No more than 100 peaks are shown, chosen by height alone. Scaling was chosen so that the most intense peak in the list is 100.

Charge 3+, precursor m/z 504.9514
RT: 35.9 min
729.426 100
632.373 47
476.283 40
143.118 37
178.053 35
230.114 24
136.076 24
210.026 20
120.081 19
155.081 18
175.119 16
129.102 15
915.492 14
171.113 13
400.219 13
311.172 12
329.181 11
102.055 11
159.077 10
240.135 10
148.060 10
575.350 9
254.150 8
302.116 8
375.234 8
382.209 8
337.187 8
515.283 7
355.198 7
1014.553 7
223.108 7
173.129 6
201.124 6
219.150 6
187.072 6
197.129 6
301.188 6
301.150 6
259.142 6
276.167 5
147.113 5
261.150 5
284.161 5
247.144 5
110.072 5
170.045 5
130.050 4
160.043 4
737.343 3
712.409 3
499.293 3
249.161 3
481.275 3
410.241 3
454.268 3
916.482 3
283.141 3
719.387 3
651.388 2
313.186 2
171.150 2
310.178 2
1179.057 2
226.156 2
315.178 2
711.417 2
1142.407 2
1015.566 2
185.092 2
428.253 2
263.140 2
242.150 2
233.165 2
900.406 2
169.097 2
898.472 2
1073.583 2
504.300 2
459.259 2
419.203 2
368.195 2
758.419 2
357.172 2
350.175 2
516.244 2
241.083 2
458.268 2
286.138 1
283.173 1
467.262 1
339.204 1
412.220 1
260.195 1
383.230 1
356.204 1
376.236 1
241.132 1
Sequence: AVSAAVVGEPGVTVTR (firm, 99%)
Formula: C65H113N19O22
Cleavages seen: 12 of 15
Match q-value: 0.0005
Taxon: Mus musculus
Neutral mass: 1511.832 Da
Termini: one end was not made by the enzyme
Fragment matches: E immonium at 102.06 | a2 at 143.12 | PG internal at 155.08 | SA internal at 159.08 | b2 at 171.11 | VT-28 internal at 173.13 | y1 at 175.12 | GE internal at 187.07 | VT internal at 201.12 | SAA internal at 230.11 | b3-18 at 240.14 | AAV internal at 242.15 | PGV internal at 254.15 | y2-17 at 259.14 | y2 at 276.17 | VGE internal at 286.14 | a4 at 301.19 | b4-18 at 311.17 | b4 at 329.18 | PGVT internal at 355.20 | PGVT internal isotope at 356.20 | y3 at 375.23 | y3 isotope at 376.24 | b5-18 at 382.21 | b5 at 400.22 | PGVTV internal at 454.27 | y4-18 at 458.27 | y4-17 at 459.26 | y4 at 476.28 | b6-18 at 481.28 | b6 at 499.29 | y5 at 575.35 | y6 at 632.37 | y7-18 at 711.42 | y7 at 729.43 | y9-17 at 898.47 | y9 at 915.49 | y10 at 1014.55

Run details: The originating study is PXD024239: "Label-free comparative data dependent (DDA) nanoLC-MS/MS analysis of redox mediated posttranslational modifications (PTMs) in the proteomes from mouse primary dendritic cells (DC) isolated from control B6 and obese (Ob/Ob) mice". The analysed material came from Mus musculus. Digestion of the proteins employed trypsin. MS instrument: Q Exactive HF.